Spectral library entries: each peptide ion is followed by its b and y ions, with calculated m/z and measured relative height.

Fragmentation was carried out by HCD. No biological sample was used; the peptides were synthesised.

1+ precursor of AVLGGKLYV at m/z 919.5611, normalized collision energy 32
pic 171.113 intensité 19 <b_2>
pic 281.150 intensité 4 <y_2>
pic 284.197 intensité 10 <b_3>
pic 341.218 intensité 12 <b_4>
pic 394.234 intensité 1 <y_3>
pic 398.240 intensité 18 <b_5>
pic 522.329 intensité 11 <y_4>
pic 526.335 intensité 37 <b_6>
pic 579.350 intensité 6 <y_5>
pic 636.372 intensité 11 <y_6>
pic 639.419 intensité 100 <b_7>
pic 749.456 intensité 9 <y_7>
pic 802.482 intensité 31 <b_8>

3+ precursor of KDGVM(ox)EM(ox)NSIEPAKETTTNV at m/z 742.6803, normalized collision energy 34
pic 118.086 intensité 22 <y_1>
pic 232.129 intensité 38 <y_2>
pic 244.129 intensité 19 <b_2>
pic 400.219 intensité 42 <b_4>
pic 512.707 intensité 77 <b_9(2+)>
pic 547.254 intensité 30 <b_5>
pic 676.297 intensité 33 <b_6>
pic 792.410 intensité 15 <y_7>
pic 823.332 intensité 31 <b_7>
pic 840.393 intensité 13 <y_15(2+)>
pic 960.500 intensité 100 <y_9>
pic 1024.407 intensité 44 <b_9>
pic 1089.542 intensité 23 <y_10>
pic 1137.491 intensité 15 <b_10>
pic 1266.534 intensité 31 <b_11>

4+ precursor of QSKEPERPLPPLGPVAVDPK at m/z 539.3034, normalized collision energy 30
pic 147.113 intensité 7 <y_1>
pic 216.098 intensité 4 <b_2>
pic 237.121 intensité 2 <b_4(2+)>
pic 244.166 intensité 85 <y_2>
pic 355.861 intensité 3 <b_9(3+)>
pic 359.193 intensité 5 <y_3>
pic 363.213 intensité 13 <y_7(2+)>
pic 388.212 intensité 15 <b_10(3+)>
pic 391.724 intensité 6 <y_8(2+)>
pic 420.563 intensité 4 <b_11(3+)>
pic 458.258 intensité 8 <b_12(3+)>
pic 458.261 intensité 8 <y_4>
pic 473.235 intensité 3 <b_4>
pic 477.265 intensité 4 <b_13(3+)>
pic 529.298 intensité 30 <y_5>
pic 533.288 intensité 100 <b_9(2+)>
pic 581.814 intensité 20 <b_10(2+)>
pic 628.366 intensité 19 <y_6>
pic 630.341 intensité 6 <b_11(2+)>
pic 686.883 intensité 17 <b_12(2+)>
pic 715.394 intensité 56 <b_13(2+)>
pic 725.419 intensité 14 <y_7>
pic 782.441 intensité 23 <y_8>
pic 848.973 intensité 3 <b_16(2+)>
pic 895.525 intensité 2 <y_9>
pic 1065.569 intensité 2 <b_9>

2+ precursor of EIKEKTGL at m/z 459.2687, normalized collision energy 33
pic 132.102 intensité 21 <y_1>
pic 189.123 intensité 32 <y_2>
pic 243.134 intensité 5 <b_2>
pic 290.171 intensité 11 <y_3>
pic 338.205 intensité 44 <y_6(2+)>
pic 365.211 intensité 1 <b_6(2+)>
pic 393.721 intensité 41 <b_7(2+)>
pic 394.747 intensité 20 <y_7(2+)>
pic 418.266 intensité 37 <y_4>
pic 500.271 intensité 5 <b_4>
pic 547.309 intensité 54 <y_5>
pic 628.366 intensité 3 <b_5>
pic 675.404 intensité 100 <y_6>
pic 729.414 intensité 2 <b_6>
pic 786.436 intensité 13 <b_7>
pic 788.488 intensité 3 <y_7>

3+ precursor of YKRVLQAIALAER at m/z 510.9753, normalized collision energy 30
pic 175.119 intensité 8 <y_1>
pic 188.103 intensité 1 <y_3(2+)>
pic 244.645 intensité 3 <y_4(2+)>
pic 274.171 intensité 1 <b_4(2+)>
pic 280.164 intensité 2 <y_5(2+)>
pic 292.166 intensité 1 <b_2>
pic 304.162 intensité 4 <y_2>
pic 330.713 intensité 2 <b_5(2+)>
pic 336.706 intensité 3 <y_6(2+)>
pic 375.199 intensité 26 <y_3>
pic 394.742 intensité 6 <b_6(2+)>
pic 430.261 intensité 36 <b_7(2+)>
pic 436.253 intensité 1 <y_8(2+)>
pic 448.267 intensité 2 <b_3>
pic 486.803 intensité 19 <b_8(2+)>
pic 488.283 intensité 40 <y_4>
pic 522.322 intensité 8 <b_9(2+)>
pic 547.335 intensité 1 <b_4>
pic 559.320 intensité 100 <y_5>
pic 578.864 intensité 1 <b_10(2+)>
pic 614.382 intensité 1 <b_11(2+)>
pic 620.380 intensité 7 <y_11(2+)>
pic 660.419 intensité 4 <b_5>
pic 672.404 intensité 19 <y_6>
pic 684.428 intensité 5 <y_12(2+)>
pic 743.441 intensité 16 <y_7>
pic 788.478 intensité 6 <b_6>
pic 859.515 intensité 18 <b_7>
pic 871.500 intensité 2 <y_8>
pic 972.599 intensité 2 <b_8>
pic 1043.636 intensité 2 <b_9>

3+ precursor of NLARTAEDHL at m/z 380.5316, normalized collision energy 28
pic 132.102 intensité 43 <y_1>
pic 228.140 intensité 7 <b_4(2+)>
pic 269.161 intensité 36 <y_2>
pic 384.188 intensité 35 <y_3>
pic 421.212 intensité 21 <y_7(2+)>
pic 456.730 intensité 100 <y_8(2+)>
pic 513.230 intensité 17 <y_4>
pic 584.267 intensité 9 <y_5>
pic 685.315 intensité 7 <y_6>

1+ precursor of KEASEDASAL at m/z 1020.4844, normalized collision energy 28
pic 329.182 intensité 10 <b_3>
pic 416.214 intensité 10 <b_4>
pic 545.257 intensité 31 <b_5>
pic 660.284 intensité 72 <b_6>
pic 731.321 intensité 58 <b_7>
pic 763.347 intensité 7 <y_8>
pic 818.353 intensité 67 <b_8>
pic 889.390 intensité 100 <b_9>

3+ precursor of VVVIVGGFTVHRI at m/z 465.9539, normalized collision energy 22
pic 132.102 intensité 1 <y_1>
pic 199.144 intensité 38 <b_2>
pic 262.669 intensité 1 <y_4(2+)>
pic 288.203 intensité 3 <y_2>
pic 298.213 intensité 9 <b_3>
pic 313.193 intensité 1 <y_5(2+)>
pic 386.727 intensité 1 <y_6(2+)>
pic 411.297 intensité 3 <b_4>
pic 415.238 intensité 2 <y_7(2+)>
pic 425.262 intensité 4 <y_3>
pic 443.748 intensité 16 <y_8(2+)>
pic 493.283 intensité 45 <y_9(2+)>
pic 510.365 intensité 1 <b_5>
pic 524.330 intensité 2 <y_4>
pic 549.825 intensité 32 <y_10(2+)>
pic 599.359 intensité 100 <y_11(2+)>
pic 625.378 intensité 4 <y_5>
pic 648.893 intensité 8 <y_12(2+)>
pic 772.446 intensité 1 <y_6>
pic 829.468 intensité 2 <y_7>
pic 886.489 intensité 10 <y_8>
pic 985.558 intensité 10 <y_9>

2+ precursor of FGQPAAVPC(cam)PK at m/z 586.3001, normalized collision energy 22
pic 205.097 intensité 6 <b_2>
pic 244.166 intensité 2 <y_2>
pic 333.156 intensité 45 <b_3>
pic 404.196 intensité 1 <y_3>
pic 420.226 intensité 33 <y_8(2+)>
pic 430.208 intensité 1 <b_4>
pic 484.255 intensité 6 <y_9(2+)>
pic 501.246 intensité 23 <b_5>
pic 501.249 intensité 23 <y_4>
pic 512.766 intensité 1 <y_10(2+)>
pic 572.283 intensité 4 <b_6>
pic 600.317 intensité 8 <y_5>
pic 671.351 intensité 13 <b_7>
pic 671.354 intensité 13 <y_6>
pic 742.392 intensité 5 <y_7>
pic 839.444 intensité 100 <y_8>
pic 928.435 intensité 1 <b_9>
pic 967.503 intensité 1 <y_9>
pic 1024.524 intensité 1 <y_10>